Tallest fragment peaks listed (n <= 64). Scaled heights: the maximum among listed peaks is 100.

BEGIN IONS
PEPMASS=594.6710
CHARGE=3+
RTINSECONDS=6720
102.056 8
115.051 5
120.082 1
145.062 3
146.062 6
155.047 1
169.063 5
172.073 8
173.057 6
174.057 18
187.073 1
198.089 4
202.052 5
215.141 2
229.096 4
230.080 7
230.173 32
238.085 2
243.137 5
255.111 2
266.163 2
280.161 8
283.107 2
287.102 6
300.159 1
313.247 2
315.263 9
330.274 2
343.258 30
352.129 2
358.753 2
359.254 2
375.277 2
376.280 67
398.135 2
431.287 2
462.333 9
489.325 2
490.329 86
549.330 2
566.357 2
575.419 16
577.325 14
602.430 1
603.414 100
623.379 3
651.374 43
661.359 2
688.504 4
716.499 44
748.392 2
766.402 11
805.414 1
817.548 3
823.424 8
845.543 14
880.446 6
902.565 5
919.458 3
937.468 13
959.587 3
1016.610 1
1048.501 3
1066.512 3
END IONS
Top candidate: [+229.1629]-LFILEGGGDGW[+31.9898]K[+229.1629] (confidence 90%)
Modified residues: a TMT 6/10/11-plex tag on the N-terminus, dioxidation on W11 and a TMT 6/10/11-plex tag on K12
Theoretical neutral mass: 1780.9765 Da
Backbone bonds with an ion: 10 of 11
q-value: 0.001
Source protein: Rhodanese domain protein (Dhaf_3866, B8FS94)
Order taken from the database: G10-W11
Annotation:
m/z 376.280: y1
m/z 651.374: y3
m/z 766.402: y4
m/z 823.424: y5
m/z 880.446: y6
m/z 937.468: y7
m/z 1066.512: y8
m/z 343.258: b1
m/z 490.329: b2
m/z 603.414: b3
m/z 716.499: b4
m/z 845.543: b5
m/z 902.565: b6
m/z 959.587: b7
m/z 1016.610: b8
m/z 359.254: y1-NH3
m/z 577.325: y2-NH3
m/z 748.392: y4-H2O
m/z 805.414: y5-H2O
m/z 919.458: y7-H2O
m/z 1048.501: y8-H2O
m/z 315.263: a1
m/z 462.333: a2
m/z 575.419: a3
m/z 688.504: a4
m/z 817.548: a5
m/z 115.051: GG internal
m/z 145.062: GD-CO internal
m/z 169.063: EG-H2O internal
m/z 172.073: GGG internal
m/z 173.057: GD internal
m/z 187.073: EG internal
m/z 215.141: LE-CO internal
m/z 230.080: GGD internal
m/z 243.137: LE internal
m/z 287.102: GGGD internal
m/z 300.159: LEG internal
m/z 102.056: E immonium
m/z 120.082: F immonium
m/z 230.173: whole tag

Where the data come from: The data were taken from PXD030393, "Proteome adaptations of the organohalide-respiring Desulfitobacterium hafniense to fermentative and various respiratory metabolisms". Species sampled: Desulfitobacterium hafniense DCB-2. Sample conditions: strain: DCB-2; material: cells; extract: OFF-Gel peptide fraction; fraction: 02. The peptides result from digestion with trypsin. Spectra were recorded on Orbitrap Fusion Lumos using HCD fragmentation.